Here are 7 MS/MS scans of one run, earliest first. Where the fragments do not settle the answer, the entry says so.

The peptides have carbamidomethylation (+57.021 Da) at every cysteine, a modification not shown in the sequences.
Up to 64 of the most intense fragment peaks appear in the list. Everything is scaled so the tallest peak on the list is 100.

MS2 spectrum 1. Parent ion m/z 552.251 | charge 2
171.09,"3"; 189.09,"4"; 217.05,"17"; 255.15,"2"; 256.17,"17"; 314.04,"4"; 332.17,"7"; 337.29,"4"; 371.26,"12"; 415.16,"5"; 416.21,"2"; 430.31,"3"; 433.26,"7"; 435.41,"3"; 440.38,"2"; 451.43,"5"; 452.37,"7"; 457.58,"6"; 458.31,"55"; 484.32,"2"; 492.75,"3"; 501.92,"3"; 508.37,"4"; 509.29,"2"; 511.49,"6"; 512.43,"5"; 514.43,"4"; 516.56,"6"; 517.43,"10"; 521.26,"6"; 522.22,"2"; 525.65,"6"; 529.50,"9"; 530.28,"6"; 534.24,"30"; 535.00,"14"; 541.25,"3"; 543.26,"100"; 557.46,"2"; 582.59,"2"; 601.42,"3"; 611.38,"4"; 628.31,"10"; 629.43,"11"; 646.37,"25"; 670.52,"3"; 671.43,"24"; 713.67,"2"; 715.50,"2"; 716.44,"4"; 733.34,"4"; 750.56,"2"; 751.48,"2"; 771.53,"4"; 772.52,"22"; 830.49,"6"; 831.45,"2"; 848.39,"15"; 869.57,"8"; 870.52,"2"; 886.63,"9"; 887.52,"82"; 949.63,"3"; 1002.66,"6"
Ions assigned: 256.17 = y2+, 371.26 = y3+, 458.31 = y4+, 557.46 = y5+, 671.43 = y6+, 772.52 = y7+, 887.52 = y8+, 1002.66 = y9+, 501.92 = y9++, 217.05 = b2+, 332.17 = b3+, 433.26 = b4+, 646.37 = b6+, 733.34 = b7+, 848.39 = b8+, 440.38 = y4-H2O+, 869.57 = y8-H2O+, 415.16 = b4-H2O+, 628.31 = b6-H2O+, 629.43 = b6-NH3+, 716.44 = b7-NH3+, 189.09 = a2+, 543.26 = precursor-H2O++
Putative IDs:
1) TDDTNVSDTK[Label:13C(6)15N(2)] [99%]

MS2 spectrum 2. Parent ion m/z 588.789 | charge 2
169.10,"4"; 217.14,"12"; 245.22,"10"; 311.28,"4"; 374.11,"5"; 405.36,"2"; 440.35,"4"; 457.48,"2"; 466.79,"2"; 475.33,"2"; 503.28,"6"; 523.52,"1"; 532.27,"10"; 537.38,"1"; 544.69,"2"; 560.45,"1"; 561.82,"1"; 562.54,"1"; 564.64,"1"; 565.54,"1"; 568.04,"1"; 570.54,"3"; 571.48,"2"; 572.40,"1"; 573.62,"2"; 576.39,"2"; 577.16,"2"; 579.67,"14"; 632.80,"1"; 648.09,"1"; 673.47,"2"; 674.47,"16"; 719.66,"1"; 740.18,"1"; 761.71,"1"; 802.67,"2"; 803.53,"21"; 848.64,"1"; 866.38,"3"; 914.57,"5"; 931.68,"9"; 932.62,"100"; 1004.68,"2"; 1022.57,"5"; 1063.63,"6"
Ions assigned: 311.28 = y3+, 440.35 = y4+, 674.47 = y6+, 803.53 = y7+, 932.62 = y8+, 466.79 = y8++, 1063.63 = y9+, 532.27 = y9++, 245.22 = b2+, 374.11 = b3+, 503.28 = b4+, 866.38 = b7+, 1022.57 = b9+, 914.57 = y8-H2O+, 217.14 = a2+, 475.33 = a4+, 579.67 = precursor-H2O++
Putative IDs:
1) LMEESFEGVK[Label:13C(6)15N(2)] [99%]

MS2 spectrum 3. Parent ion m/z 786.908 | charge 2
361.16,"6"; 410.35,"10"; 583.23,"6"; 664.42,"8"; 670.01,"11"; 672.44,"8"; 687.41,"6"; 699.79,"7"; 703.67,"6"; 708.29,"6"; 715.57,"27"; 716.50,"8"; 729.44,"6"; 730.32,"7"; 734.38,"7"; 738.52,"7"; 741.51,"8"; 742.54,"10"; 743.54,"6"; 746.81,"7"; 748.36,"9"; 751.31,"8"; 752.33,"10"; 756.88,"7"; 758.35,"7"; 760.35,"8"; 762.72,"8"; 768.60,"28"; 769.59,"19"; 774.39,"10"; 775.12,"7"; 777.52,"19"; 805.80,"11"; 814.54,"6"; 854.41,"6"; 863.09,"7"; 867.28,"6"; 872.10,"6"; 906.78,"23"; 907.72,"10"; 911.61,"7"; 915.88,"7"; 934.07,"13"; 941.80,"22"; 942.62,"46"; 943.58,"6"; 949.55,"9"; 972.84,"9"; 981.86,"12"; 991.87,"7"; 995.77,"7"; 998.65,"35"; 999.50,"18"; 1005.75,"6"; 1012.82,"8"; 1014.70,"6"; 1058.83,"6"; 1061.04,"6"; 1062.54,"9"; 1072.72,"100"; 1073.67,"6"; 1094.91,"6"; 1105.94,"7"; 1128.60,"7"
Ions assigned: no assignments
Putative IDs: not identified

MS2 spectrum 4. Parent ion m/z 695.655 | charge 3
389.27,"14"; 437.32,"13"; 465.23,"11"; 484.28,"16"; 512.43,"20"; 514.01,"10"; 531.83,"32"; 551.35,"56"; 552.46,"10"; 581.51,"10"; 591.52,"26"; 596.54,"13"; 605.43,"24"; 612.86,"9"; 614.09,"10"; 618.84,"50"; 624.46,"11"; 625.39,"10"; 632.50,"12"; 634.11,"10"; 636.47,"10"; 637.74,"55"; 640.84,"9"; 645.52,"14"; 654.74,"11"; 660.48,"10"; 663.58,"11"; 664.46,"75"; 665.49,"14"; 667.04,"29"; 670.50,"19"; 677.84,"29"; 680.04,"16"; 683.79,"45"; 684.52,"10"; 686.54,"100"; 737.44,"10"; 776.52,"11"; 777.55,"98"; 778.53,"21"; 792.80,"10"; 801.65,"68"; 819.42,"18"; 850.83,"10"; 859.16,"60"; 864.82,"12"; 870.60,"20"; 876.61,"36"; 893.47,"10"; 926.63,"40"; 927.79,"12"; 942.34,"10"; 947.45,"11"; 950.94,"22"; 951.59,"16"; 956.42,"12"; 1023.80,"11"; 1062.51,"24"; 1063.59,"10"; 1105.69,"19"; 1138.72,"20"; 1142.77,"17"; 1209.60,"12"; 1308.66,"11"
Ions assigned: 437.32 = y3+, 551.35 = y4+, 664.46 = y5+, 777.55 = y6+, 389.27 = y6++, 876.61 = y7+, 1023.80 = y8+, 512.43 = y8++, 1138.72 = y9+, 634.11 = y10++, 801.65 = y13++, 859.16 = y14++, 618.84 = y15+++, 637.74 = y16+++, 484.28 = b5+, 819.42 = b8+, 947.45 = b9+, 1062.51 = b10+, 531.83 = b10++, 1209.60 = b11+, 605.43 = b11++, 1308.66 = b12+, 893.47 = b16++, 950.94 = b17++, 552.46 = y4+ isotope, 665.49 = y5+ isotope, 778.53 = y6+ isotope, 1063.59 = b10+ isotope
Putative IDs:
1) SSGHDGFMQDFVLLNHDR[Label:13C(6)15N(4)] [99%]

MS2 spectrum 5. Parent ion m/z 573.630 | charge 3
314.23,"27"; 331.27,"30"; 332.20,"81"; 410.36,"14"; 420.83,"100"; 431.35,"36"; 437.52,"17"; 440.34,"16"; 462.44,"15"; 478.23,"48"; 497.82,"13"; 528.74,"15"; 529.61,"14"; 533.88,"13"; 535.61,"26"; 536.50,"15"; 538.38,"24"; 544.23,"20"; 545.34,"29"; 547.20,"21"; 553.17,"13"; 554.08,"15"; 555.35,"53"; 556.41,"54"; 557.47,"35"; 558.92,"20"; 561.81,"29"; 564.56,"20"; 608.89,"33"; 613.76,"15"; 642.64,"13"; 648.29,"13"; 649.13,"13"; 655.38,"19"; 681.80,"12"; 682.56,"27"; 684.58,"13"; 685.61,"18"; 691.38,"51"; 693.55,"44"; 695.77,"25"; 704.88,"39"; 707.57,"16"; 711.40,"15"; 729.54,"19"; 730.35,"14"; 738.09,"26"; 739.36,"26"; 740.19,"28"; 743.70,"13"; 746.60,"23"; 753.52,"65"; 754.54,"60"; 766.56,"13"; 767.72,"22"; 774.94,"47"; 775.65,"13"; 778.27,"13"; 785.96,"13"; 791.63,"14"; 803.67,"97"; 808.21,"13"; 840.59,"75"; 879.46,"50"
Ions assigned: 410.36 = y4+, 557.47 = y5+, 840.59 = y7+, 420.83 = y7++, 564.56 = y10++, 791.63 = y16++, 879.46 = b10+, 440.34 = b10++, 655.38 = b13++, 704.88 = b14++, 478.23 = y8++ or b5+
Putative IDs:
1) HGLGIGGDGDPWFVVGK[Label:13C(6)15N(2)] [99%]

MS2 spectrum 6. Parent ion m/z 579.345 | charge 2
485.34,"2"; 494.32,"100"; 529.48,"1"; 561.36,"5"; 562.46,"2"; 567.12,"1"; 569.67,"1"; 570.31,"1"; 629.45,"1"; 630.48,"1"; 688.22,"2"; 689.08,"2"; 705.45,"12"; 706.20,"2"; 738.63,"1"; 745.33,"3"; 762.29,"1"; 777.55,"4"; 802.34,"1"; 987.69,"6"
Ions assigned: 777.55 = y6+, 987.69 = y8+, 494.32 = y8++, 629.45 = b6+
Putative IDs:
1) GIPIFTFINK[Label:13C(6)15N(2)] [85%]

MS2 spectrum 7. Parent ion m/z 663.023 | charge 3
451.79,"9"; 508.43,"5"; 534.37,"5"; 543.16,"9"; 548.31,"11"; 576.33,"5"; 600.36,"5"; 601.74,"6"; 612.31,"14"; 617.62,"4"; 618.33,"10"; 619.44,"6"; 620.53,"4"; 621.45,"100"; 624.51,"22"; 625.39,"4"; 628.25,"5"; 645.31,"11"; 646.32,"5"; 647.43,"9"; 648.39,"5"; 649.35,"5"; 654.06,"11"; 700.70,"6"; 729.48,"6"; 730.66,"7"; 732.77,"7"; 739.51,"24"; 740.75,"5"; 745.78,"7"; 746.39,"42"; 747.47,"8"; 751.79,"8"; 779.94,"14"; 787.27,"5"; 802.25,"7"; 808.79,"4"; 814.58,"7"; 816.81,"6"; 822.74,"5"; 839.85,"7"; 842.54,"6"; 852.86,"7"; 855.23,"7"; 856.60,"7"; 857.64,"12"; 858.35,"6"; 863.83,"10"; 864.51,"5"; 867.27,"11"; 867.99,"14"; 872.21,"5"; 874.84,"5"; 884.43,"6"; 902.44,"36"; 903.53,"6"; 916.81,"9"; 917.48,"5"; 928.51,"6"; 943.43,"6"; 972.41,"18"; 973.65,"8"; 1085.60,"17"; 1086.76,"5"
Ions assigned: 624.51 = y6+, 739.51 = y7+, 902.44 = y8+, 451.79 = y8++, 508.43 = y9++, 621.45 = y11++, 863.83 = y15++, 647.43 = b5+, 746.39 = b6+, 972.41 = b8+, 1085.60 = b9+, 543.16 = b9++, 625.39 = y6+ isotope, 648.39 = b5+ isotope, 747.47 = b6+ isotope, 903.53 = y8+ isotope, 1086.76 = b9+ isotope
Putative IDs:
1) LFEQEVPEIYDGTVIVK[Label:13C(6)15N(2)] [90%]

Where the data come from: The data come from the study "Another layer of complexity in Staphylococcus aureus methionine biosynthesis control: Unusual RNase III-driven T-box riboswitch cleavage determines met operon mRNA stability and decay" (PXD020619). Sample: Staphylococcus aureus subsp. aureus str. Newman. Proteolytic enzyme: trypsin. Fragmentation technique: CID. Low-resolution MS/MS; allow 0.5 m/z on fragment masses.